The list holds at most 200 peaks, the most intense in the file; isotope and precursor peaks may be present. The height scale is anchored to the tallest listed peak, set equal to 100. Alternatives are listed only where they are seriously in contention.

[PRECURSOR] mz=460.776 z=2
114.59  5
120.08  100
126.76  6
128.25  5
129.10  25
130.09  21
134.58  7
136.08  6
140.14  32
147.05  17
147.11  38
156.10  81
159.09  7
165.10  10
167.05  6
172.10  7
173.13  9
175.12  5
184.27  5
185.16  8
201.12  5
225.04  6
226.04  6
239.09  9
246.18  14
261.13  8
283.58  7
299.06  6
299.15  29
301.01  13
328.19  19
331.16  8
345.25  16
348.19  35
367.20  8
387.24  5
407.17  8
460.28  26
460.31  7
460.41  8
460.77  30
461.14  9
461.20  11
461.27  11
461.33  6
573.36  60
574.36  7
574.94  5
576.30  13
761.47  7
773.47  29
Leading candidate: FK(+72.02)IDVVK
Estimated confidence: probable, 90%
Other candidates: none in contention
Modified residues: lactylation on K2
Chemical formula: C44H73N9O12
Monoisotopic mass: 919.5379 Da
Backbone bonds with an ion: 5 of 6
Protein: Translation elongation factor 2 (LOC113213389, A0A6J1T4J1)
Observed mass: 919.537 Da
Order taken from the database: I3-D4
What each peak is: 147.11 y1, 246.18 y2, 345.25 y3, 573.36 y5, 773.47 y6, 387.24 y6^2+, 348.19 b2, 576.30 b4, 129.10 y1-H2O, 130.09 y1-NH3, 331.16 b2-NH3, 460.77 prec^2+, 328.19 int. IDV, 120.08 Imm-F, 461.27 prec^2+ iso1, 574.36 y5 iso1

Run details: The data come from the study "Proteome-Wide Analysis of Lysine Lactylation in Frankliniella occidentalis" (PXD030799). The origin of the sample is Frankliniella sp. BIOUG14947-G11. Conditions of this sample: material: whole insect; extract: anti-lactyllysine immunoaffinity enrichment. Protein digestion was performed with trypsin. Tandem mass spectra were obtained on Q Exactive HF by means of HCD fragmentation.